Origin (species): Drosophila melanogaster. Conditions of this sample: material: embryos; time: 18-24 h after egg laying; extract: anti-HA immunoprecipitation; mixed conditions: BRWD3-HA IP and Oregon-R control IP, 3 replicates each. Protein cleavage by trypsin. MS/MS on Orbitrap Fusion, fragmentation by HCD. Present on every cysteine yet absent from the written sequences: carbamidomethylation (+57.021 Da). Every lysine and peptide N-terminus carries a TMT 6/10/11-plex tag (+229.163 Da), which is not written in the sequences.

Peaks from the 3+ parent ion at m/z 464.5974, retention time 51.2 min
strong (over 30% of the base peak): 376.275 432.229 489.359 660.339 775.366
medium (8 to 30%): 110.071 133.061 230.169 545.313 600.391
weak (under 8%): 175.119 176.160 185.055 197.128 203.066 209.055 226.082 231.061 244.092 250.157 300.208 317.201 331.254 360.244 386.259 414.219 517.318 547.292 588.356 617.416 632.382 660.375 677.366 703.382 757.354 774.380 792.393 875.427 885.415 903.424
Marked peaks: internal DD-CO at 203.07 | tag ion at 230.17 | internal DD at 231.06 | internal DQ at 244.09 | b(1) at 317.20 | y(1) at 376.28 | b(2)-H2O at 414.22 | b(2) at 432.23 | y(2) at 489.36 | a(3) at 517.32 | b(3) at 545.31 | y(3)-NH3 at 600.39 | y(3) at 617.42 | b(4) at 660.34 | b(5)-H2O at 757.35 | b(5) at 775.37 | a(6) at 875.43 | b(6)-H2O at 885.42 | b(6) at 903.42
Possible identities:
* SDLDDQLK, probability 0.99
Mods: only the fixed ones
Mass error: -0.4 ppm
Bonds covered: 7 of 7
Order not shown by the fragments: none